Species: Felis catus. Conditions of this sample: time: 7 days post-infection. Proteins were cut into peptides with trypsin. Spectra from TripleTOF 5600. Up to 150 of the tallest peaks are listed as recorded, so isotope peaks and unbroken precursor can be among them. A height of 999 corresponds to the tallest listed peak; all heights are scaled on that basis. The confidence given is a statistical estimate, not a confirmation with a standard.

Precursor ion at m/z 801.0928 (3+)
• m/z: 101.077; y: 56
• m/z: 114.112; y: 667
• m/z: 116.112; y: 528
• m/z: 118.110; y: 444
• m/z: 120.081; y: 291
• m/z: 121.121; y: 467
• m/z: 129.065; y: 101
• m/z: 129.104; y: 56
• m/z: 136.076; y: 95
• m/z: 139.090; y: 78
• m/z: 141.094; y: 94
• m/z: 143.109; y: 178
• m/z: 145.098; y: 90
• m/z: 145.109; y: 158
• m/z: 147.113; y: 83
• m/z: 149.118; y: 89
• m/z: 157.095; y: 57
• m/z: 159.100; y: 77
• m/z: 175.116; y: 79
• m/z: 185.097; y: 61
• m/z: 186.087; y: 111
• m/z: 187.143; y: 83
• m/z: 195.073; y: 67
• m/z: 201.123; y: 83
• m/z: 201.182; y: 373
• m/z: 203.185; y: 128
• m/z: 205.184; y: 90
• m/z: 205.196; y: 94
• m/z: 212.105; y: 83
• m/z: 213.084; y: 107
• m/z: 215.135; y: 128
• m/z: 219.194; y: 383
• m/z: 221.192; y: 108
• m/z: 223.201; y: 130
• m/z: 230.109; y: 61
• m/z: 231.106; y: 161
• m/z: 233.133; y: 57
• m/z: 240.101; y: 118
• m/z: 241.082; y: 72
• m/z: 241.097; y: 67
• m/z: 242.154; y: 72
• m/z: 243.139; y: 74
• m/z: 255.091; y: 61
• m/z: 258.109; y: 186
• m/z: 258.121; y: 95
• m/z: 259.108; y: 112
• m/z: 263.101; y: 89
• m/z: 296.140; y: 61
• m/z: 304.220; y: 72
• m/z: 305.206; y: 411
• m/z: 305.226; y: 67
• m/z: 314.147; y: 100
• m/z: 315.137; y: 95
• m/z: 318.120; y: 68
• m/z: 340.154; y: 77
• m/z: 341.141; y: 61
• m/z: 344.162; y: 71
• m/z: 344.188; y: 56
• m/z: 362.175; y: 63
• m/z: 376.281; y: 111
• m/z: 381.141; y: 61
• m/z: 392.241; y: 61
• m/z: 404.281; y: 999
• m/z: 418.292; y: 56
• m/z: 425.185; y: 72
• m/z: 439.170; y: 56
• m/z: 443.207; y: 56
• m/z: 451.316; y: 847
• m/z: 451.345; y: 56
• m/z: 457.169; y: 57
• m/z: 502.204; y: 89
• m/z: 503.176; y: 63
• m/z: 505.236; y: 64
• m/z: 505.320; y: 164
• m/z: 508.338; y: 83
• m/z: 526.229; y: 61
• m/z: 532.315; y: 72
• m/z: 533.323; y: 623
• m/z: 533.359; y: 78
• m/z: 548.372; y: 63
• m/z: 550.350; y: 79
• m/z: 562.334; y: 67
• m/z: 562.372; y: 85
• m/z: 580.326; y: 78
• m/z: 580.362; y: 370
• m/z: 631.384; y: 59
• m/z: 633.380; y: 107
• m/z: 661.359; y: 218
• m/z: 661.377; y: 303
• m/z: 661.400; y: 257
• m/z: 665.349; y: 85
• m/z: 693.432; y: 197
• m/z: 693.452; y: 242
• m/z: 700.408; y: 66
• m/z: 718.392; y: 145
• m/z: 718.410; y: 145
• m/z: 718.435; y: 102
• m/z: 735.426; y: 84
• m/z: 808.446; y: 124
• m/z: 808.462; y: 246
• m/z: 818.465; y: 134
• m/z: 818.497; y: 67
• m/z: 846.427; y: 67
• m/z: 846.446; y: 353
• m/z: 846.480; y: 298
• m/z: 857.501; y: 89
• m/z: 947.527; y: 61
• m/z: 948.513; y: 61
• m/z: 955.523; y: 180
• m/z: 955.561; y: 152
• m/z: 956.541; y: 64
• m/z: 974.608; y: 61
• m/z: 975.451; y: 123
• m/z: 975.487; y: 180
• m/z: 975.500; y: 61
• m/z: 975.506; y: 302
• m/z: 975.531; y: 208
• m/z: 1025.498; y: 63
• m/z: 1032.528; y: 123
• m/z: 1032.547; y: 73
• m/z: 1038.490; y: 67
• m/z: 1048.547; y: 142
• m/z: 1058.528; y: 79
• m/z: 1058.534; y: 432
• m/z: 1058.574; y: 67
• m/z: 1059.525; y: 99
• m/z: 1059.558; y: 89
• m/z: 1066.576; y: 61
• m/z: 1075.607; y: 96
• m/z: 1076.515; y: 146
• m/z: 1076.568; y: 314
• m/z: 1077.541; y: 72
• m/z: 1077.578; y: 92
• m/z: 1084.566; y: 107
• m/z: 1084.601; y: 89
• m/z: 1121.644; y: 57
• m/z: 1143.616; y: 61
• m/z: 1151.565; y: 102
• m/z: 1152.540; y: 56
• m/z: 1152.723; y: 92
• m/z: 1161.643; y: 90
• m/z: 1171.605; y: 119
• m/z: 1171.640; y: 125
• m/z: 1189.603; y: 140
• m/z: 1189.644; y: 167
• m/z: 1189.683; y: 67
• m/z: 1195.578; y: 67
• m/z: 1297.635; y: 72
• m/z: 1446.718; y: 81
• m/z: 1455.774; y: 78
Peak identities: 451.316 -> y1 +K(+304.21); 580.362 -> y2 +E; 693.452 -> y3 +L; 808.462 -> y4 +D; 955.523 -> y5 +F; 1084.566 -> y6 +E; 404.281 -> b1 +(+304.21)-V; 533.323 -> b2 +E; 661.377 -> b3 +Q; 718.410 -> b4 +G; 846.446 -> b5 +Q; 975.506 -> b6 +E; 1076.568 -> b7 +T; 1189.644 -> b8 +L; 1446.718 -> b10 +QE; 1066.576 -> y6-18; 1058.534 -> b7-18; 1059.525 -> b7-17; 1171.640 -> b8-18; 376.281 -> a1; 505.320 -> a2; 633.380 -> a3; 818.465 -> a5; 1161.643 -> a8; 314.147 -> int(QGQ); 114.112 -> reporter ion; 116.112 -> reporter ion; 118.110 -> reporter ion; 121.121 -> reporter ion; 1077.578 -> b7 isotope
Peptide call: (+304.21)-VEQGQETLQEFDLEK(+304.21)
How sure: 0.99
Calculated monoisotopic mass: 2400.2634 Da; Mass error: -2.8 ppm; Matched intensity: 42%; Backbone bonds with an ion: 14 of 14; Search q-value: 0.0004; Protein: Ring finger protein 213 (RNF213, A0ABI7Z923); Residues: 5009-5023; Species: Felis catus